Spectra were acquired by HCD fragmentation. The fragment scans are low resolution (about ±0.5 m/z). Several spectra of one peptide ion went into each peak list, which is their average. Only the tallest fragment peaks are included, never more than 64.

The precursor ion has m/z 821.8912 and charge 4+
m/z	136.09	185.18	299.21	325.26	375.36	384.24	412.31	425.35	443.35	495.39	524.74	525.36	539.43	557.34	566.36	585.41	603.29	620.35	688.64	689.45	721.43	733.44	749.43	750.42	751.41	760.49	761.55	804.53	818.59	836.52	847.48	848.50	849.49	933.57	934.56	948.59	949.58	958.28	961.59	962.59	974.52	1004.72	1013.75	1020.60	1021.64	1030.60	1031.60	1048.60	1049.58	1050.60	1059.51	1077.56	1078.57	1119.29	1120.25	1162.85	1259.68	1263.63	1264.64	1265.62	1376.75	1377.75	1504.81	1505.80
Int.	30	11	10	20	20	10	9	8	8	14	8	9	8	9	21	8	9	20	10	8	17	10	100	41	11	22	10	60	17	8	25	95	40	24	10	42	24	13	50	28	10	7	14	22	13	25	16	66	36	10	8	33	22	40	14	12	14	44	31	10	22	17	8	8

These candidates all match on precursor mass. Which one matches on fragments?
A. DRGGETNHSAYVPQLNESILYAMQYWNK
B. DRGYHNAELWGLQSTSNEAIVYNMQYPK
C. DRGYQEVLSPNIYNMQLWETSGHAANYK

Option C: DRGYQEVLSPNIYNMQLWETSGHAANYK. Count of matched b and y ions: 5 for A, 3 for B and 25 for C.

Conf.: very strong, 99%
Identified fragments: 495.39 (y4); 566.36 (y5); 760.49 (y7); 847.48 (y8); 948.59 (y9); 1077.56 (y10); 539.43 (y10++); 1263.63 (y11); 1376.75 (y12); 1504.81 (y13); 818.59 (y14++); 1013.75 (y17++); 1119.29 (y19++); 1162.85 (y20++); 620.35 (b5); 749.43 (b6); 375.36 (b6++); 848.50 (b7); 961.59 (b8); 1048.60 (b9); 1259.68 (b11); 1059.51 (y10-H2O); 1004.72 (y17-H2O++); 603.29 (b5-NH3); 1030.60 (b9-H2O); 721.43 (a6); 933.57 (a8); 1020.60 (a9); 136.09 (imm(Y)); 750.42 (b6 isotope); 761.55 (y7 isotope); 849.49 (b7 isotope); 949.58 (y9 isotope); 962.59 (b8 isotope); 1049.58 (b9 isotope); 1078.57 (y10 isotope); 1264.64 (y11 isotope); 1377.75 (y12 isotope); 1505.80 (y13 isotope)